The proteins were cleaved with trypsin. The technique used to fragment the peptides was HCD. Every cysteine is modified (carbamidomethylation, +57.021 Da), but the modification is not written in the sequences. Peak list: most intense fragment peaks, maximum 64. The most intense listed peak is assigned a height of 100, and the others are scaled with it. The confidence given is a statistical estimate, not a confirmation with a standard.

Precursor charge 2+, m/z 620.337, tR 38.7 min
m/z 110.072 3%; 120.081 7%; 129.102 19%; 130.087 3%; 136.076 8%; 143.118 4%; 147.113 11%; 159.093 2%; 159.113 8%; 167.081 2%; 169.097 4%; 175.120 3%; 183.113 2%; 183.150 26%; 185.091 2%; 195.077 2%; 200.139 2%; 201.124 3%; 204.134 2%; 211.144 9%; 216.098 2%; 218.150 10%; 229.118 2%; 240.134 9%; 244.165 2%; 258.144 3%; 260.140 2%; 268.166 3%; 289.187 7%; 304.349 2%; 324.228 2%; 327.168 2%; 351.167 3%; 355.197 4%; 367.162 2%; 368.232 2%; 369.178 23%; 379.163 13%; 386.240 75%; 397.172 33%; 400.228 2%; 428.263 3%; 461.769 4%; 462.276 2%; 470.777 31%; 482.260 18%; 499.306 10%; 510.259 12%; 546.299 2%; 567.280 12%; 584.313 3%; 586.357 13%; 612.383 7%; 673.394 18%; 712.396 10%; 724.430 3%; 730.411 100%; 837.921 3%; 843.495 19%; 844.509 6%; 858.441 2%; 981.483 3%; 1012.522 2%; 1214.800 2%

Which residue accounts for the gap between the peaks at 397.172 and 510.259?
The gap is 113.087, which matches leucine or isoleucine (L/I), residue mass 113.084.

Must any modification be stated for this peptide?
Yes, cyclisation to pyroglutamate on the N-terminus.

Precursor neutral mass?
1238.659 Da, calculated as (m/z − 1.00728) × 2.

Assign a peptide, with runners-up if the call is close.
(pyro)-QTSPLGSSLPAAK (0.99)

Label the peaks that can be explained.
{"147.113": "y1+ +K", "218.150": "y2+ +A", "289.187": "y3+ +A", "386.240": "y4+ +P", "586.357": "y6+ +SL", "673.394": "y7+ +S", "730.411": "y8+ +G", "843.495": "y9+ +L", "470.777": "y10++ +P", "397.172": "b4+", "510.259": "b5+ +L", "567.280": "b6+ +G", "129.102": "y1-H2O+", "130.087": "y1-NH3+", "200.139": "y2-H2O+", "201.124": "y2-NH3+", "368.232": "y4-H2O+", "712.396": "y8-H2O+", "461.769": "y10-H2O++", "195.077": "b2-H2O+", "379.163": "b4-H2O+", "185.091": "a2+", "369.178": "a4+", "482.260": "a5+", "169.097": "internal PA", "183.150": "internal PL-CO", "211.144": "internal PL", "240.134": "internal PAA", "258.144": "internal LGS", "268.166": "internal PLG", "355.197": "internal SPLG"}